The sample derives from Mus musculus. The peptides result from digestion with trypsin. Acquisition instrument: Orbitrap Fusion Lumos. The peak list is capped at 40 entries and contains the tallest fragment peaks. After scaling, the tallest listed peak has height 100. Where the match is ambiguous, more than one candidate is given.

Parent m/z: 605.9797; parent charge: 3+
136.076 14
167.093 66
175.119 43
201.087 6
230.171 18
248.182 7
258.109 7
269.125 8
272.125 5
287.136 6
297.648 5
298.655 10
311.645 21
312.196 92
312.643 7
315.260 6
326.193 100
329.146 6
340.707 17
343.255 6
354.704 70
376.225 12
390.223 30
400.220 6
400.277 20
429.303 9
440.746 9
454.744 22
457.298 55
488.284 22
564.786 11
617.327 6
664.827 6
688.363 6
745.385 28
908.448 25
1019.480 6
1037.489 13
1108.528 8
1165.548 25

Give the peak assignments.
* 136.076 = immonium Y
* 175.119 = y1
* 201.087 = AE internal
* 230.171 = cleaved tag
* 258.109 = GAE internal
* 272.125 = AEA internal
* 287.136 = y2-NH3
* 315.260 = a1
* 326.193 = b4^2
* 329.146 = GAEA internal
* 343.255 = b1
* 354.704 = b5^2
* 390.223 = b6^2
* 400.220 = y3-NH3
* 400.277 = b2
* 429.303 = a3
* 454.744 = b7^2
* 457.298 = b3
* 488.284 = y4
* 564.786 = b9^2
* 617.327 = y5
* 664.827 = b11^2
* 688.363 = y6
* 745.385 = y7
* 908.448 = y8
* 1019.480 = y9-H2O
* 1037.489 = y9
* 1108.528 = y10
* 1165.548 = y11

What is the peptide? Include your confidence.
(+229.16)-IGGH(+57.02)GAEYGAEALER
Assignment confidence: 0.90
Close rivals: n/a

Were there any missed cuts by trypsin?
It has none.